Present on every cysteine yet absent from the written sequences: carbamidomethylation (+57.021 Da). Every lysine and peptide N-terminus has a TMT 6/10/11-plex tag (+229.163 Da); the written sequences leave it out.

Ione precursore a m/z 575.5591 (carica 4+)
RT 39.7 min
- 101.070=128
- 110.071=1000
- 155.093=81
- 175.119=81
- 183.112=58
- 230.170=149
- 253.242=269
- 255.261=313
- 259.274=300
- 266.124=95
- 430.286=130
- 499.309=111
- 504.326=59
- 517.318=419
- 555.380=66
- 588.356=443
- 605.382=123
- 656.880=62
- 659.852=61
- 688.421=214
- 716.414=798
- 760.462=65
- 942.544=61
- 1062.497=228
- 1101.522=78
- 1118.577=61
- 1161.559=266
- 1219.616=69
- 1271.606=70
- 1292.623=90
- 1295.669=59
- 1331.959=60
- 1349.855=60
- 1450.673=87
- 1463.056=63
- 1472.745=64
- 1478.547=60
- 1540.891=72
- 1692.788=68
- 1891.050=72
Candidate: SLSAQHQVTENDNNKR
Confidence: almost certain
Mods: only the fixed ones
Elemental formula: C89[13C]8H161N29[15N]2O33
Calculated mass: 2298.2082 Da
Matched intensity: 58%
Backbone bonds with an ion: 9 of 15
Protein match: Uncharacterized protein (MGAL_10B048308, A0A8B6EZ72)
Peak assignments: 175.119 -> y1; 760.462 -> y4; 1118.577 -> y7; 1219.616 -> y8; 659.852 -> y9^2; 430.286 -> b2; 517.318 -> b3; 588.356 -> b4; 716.414 -> b5; 499.309 -> b3-H2O; 688.421 -> a5; 266.124 -> internal QH; 101.070 -> Q immonium; 110.071 -> H immonium; 230.170 -> tag ion

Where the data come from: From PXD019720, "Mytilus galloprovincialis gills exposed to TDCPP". Taxonomy: Mytilus galloprovincialis. Conditions of this sample: run type: fraction series; material: gills; mixed conditions: control, solvent control (acetone) and TDCPP 10 µg/L at 7 and 28 days; extract: high pH reversed-phase peptide fraction; fraction: fraction 6. The digest was prepared with trypsin. Instrument used: LTQ Orbitrap Elite.